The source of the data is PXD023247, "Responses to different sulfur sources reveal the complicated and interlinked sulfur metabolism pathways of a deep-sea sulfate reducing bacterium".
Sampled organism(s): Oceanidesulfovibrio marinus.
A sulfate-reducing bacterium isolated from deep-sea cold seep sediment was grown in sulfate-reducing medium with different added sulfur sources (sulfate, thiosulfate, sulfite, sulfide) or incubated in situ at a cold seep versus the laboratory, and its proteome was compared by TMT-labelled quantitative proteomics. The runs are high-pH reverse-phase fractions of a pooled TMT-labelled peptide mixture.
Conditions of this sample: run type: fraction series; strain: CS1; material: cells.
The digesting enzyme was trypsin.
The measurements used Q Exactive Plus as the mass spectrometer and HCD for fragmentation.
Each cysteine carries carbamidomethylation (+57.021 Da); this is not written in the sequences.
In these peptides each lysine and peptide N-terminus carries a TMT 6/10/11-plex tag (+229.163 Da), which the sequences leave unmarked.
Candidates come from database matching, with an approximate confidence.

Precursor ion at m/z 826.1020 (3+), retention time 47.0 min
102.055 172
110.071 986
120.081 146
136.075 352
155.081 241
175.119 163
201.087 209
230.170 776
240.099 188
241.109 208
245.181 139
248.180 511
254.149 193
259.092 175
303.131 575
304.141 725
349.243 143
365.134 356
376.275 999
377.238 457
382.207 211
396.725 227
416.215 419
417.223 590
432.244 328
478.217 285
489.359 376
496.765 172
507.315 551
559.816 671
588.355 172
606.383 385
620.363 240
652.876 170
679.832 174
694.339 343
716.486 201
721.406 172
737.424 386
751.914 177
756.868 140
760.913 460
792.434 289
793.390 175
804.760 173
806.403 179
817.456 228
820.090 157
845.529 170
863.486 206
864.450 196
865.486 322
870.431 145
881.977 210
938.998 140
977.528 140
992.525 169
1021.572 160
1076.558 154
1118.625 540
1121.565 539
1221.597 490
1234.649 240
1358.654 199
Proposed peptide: FW[Oxidation]DVALEDHPGVQMVMK
Conf.: favoured
Alternative assignments: none found
Measured neutral mass: 2475.284 Da
Fragment assignments:
102.055,imm(E)
110.071,imm(H)
120.081,imm(F)
230.170,tag ion
254.149,int(PGV)
349.243,a_1
376.275,y_1
377.238,b_1
382.207,int(PGVQ)
507.315,y_2
559.816,y_8++
606.383,y_3
679.832,b_9++
694.339,b_3
737.424,y_4
756.868,b_11++
806.403,b_12++
820.090,parent-H2O+++
864.450,b_5
865.486,y_5
870.431,b_13++
977.528,b_6
1021.572,y_7
1118.625,y_8
1221.597,b_8
1358.654,b_9